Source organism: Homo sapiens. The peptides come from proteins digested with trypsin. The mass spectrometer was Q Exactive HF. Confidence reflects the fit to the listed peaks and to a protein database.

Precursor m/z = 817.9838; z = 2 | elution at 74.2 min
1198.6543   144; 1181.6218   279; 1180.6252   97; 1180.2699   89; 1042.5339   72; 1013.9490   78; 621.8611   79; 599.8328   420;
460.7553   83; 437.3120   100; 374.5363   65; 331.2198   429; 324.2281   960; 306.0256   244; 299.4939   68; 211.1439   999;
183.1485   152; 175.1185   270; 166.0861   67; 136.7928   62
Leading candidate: (+26)-IALLPLLQAETDRR (40%)
Peaks accounted for: y1 (175.1185); a2 (183.1485); b2 (211.1439); b3 (324.2281); y2 (331.2198); b4 (437.3120); y10++ (599.8328); y10-NH3 (1181.6218); y10 (1198.6543)